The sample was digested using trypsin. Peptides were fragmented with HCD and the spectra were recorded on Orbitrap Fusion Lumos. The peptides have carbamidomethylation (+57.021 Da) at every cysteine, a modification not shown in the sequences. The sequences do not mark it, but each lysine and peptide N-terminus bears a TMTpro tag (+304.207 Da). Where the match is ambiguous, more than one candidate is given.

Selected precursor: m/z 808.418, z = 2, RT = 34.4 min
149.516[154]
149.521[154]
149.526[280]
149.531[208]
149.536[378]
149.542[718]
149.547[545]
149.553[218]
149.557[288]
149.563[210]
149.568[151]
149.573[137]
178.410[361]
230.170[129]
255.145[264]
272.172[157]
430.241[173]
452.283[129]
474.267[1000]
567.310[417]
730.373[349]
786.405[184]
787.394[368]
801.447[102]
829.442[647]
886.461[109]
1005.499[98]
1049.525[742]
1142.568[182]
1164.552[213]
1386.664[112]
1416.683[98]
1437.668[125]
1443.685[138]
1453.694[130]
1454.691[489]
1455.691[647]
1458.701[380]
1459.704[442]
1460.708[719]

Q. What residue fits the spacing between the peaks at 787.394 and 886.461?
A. The residue matching the gap of 99.067 is valine (V), residue mass 99.068.

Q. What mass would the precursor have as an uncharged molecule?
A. Result 1614.821 Da; calc: (m/z − 1.00728) × 2.

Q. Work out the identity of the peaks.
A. 255.145 = y2-NH3; 272.172 = y2; 452.283 = b1; 474.267 = y4; 567.310 = b2; 730.373 = b3; 787.394 = y7; 801.447 = a4; 829.442 = b4; 886.461 = y8; 1049.525 = y9; 1142.568 = b7; 1164.552 = y10

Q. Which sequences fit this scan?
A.
1) FDYVPTDTTPR (confidence 0.99)

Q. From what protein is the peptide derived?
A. ATPase MORC2 (MORC2, Q9Y6X9), residues 828 to 838.

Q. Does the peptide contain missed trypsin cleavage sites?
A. None were missed.

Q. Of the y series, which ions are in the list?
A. y2, y4, y7, y8, y9 and y10.